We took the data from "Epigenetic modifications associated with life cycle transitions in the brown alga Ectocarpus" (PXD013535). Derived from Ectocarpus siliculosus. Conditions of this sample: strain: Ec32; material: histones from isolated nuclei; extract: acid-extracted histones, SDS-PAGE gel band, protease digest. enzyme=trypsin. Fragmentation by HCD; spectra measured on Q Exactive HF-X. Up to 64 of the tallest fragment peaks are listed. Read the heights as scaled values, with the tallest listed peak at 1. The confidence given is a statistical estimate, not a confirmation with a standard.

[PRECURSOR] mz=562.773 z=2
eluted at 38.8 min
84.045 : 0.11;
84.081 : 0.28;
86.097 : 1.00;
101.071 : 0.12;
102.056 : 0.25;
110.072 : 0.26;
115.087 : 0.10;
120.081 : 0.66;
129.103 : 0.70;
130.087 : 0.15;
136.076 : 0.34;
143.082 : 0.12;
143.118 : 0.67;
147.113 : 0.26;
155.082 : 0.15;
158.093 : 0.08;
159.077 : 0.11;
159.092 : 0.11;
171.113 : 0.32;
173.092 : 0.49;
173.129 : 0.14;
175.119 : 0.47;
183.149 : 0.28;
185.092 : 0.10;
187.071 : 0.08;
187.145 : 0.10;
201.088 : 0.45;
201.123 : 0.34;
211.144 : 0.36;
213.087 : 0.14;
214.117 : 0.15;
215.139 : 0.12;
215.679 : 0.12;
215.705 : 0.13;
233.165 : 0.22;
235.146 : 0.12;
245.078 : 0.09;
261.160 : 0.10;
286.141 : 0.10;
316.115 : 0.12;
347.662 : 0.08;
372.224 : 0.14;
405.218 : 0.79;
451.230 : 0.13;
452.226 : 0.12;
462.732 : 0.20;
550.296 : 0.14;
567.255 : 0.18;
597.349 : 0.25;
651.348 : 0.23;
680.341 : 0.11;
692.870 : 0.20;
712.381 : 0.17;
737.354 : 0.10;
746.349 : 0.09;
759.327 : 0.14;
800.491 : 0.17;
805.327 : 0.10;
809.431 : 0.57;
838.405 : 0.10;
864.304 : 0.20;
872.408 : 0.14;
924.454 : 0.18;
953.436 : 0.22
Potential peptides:
1) AEDPDFFKR	99%
Molecular formula: C51H73N13O16; Theoretical neutral mass: 1123.5298 Da; Explained intensity: 34%; Backbone bonds with an ion: 5 of 8; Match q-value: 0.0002; Protein match: carbonic anhydrase (Esi_0368_0022, D8LLJ1); Residues: 194-202; Observed mass: 1123.531 Da; Order taken from the database: A1-E2, F6-K8
Fragment assignments:
mz,ion
175.119,y1
597.349,y4
712.381,y5
809.431,y6
405.218,y6++
924.454,y7
462.732,y7++
201.088,b2
316.115,b3
158.093,y1-NH3
173.092,a2
84.045,immonium E-H2O
84.081,immonium K-NH3
102.056,immonium E
120.081,immonium F